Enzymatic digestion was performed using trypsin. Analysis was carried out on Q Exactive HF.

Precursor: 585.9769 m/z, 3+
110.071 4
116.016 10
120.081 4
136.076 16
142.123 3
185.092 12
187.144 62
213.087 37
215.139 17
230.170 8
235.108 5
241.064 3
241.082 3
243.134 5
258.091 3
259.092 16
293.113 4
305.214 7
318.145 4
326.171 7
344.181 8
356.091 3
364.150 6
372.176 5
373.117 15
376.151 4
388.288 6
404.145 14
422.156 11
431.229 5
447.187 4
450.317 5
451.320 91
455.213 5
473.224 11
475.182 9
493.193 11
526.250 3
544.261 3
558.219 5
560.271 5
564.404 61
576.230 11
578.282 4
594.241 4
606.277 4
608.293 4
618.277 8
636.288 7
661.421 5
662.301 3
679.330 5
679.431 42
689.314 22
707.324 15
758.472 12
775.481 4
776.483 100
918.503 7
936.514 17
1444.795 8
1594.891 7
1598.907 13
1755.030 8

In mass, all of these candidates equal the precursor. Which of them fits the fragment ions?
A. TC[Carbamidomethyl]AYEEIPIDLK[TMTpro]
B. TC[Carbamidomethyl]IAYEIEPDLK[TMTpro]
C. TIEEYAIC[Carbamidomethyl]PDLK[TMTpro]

It's C: TIEEYAIC[Carbamidomethyl]PDLK[TMTpro]. Number of matched b and y ions: 3 for A, 4 for B and 10 for C.

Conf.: 99%
Peaks accounted for: 776.483 y4; 451.320 y1; 187.144 a2; 564.404 y2; 679.431 y3; 213.087 internal-PD; 689.314 b6-H2O; 215.139 b2; 936.514 y5; 259.092 internal-EE; 136.076 imm Y; 373.117 internal-C[Carbamidomethyl]PD; 707.324 b6; 404.145 internal-EEY-H2O; 185.092 internal-PD-CO; 758.472 y4-H2O; 422.156 internal-EEY; 473.224 b4; 493.193 internal-EEYA; 618.277 b5-H2O; 344.181 b3; 918.503 y5-H2O; 305.214 tag ion; 326.171 b3-H2O; 636.288 b5; 364.150 internal-EYA; 235.108 internal-YA; 661.421 y3-H2O; 455.213 b4-H2O; 243.134 internal-IE; 372.176 internal-IEE; 679.330 a6; 293.113 internal-EY; 608.293 a5; 258.091 internal-C[Carbamidomethyl]P; 241.082 internal-EE-H2O